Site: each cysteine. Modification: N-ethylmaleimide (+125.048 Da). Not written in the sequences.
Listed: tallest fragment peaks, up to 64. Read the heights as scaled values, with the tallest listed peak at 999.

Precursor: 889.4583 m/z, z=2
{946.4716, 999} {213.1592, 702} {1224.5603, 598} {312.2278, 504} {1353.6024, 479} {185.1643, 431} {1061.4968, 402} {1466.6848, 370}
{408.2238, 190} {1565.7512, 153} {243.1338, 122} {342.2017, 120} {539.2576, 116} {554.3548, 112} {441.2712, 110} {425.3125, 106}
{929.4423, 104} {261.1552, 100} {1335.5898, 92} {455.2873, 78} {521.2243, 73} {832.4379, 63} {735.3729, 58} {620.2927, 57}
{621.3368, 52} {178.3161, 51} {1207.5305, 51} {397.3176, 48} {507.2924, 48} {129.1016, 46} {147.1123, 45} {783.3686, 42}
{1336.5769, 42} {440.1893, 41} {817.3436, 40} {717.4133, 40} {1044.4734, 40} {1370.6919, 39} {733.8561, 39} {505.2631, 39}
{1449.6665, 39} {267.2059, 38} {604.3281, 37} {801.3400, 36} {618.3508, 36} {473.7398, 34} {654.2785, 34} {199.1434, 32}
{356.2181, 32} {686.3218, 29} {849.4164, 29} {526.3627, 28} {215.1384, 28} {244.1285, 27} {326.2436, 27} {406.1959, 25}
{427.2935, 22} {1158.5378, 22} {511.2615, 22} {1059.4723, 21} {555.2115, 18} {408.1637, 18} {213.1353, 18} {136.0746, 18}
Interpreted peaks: y1-H2O (129.1016) | imm. Y (136.0746) | y1 (147.1123) | a2 (185.1643) | VV internal (199.1434) | b2 (213.1592) | LE-CO internal (215.1384) | LE internal (243.1338) | y2-NH3 (244.1285) | y2 (261.1552) | b3 (312.2278) | VLE internal (342.2017) | a4 (397.3176) | LEY internal (406.1959) | y3 (408.2238) | b4 (425.3125) | PNNN internal (440.1893) | VVLE internal (441.2712) | y8++ (473.7398) | VLEY internal (505.2631) | y4 (507.2924) | LEYD internal (521.2243) | a5 (526.3627) | PNNNV internal (539.2576) | b5 (554.3548) | y5 (621.3368) | PNNNVF internal (686.3218) | b6 (717.4133) | y12++ (733.8561) | y6 (735.3729) | b7 (832.4379) | y7 (849.4164) | y8-NH3 (929.4423) | y8 (946.4716) | y9-NH3 (1044.4734) | y9 (1061.4968) | y10-NH3 (1207.5305) | y10 (1224.5603) | y11-H2O (1335.5898) | y11-NH3 (1336.5769) | y11 (1353.6024) | b12 (1370.6919) | y12-NH3 (1449.6665) | y12 (1466.6848) | y13 (1565.7512)
Peptide matches: {"IVVLEYDPNNNVFNK": 0.99}
Modifications: none; Chemical formula: C81H124N20O25; Mass error: -1.5 ppm; Bonds covered: 13 of 14; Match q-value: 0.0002; Measured neutral mass: 1776.902 Da

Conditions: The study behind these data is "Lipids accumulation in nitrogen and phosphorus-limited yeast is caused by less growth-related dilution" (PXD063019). Species in the dataset: Yarrowia lipolytica and Rhodotorula toruloides. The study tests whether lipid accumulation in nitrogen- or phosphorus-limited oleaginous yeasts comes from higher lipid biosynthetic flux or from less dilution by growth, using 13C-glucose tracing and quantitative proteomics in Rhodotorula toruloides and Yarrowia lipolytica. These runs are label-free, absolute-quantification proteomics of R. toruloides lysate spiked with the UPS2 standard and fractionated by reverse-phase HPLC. Conditions of this sample: strain: IFO0880; material: cells; method: label-free data-dependent acquisition, Orbitrap Fusion Lumos. The protease used was trypsin. Fragment ions were generated by HCD.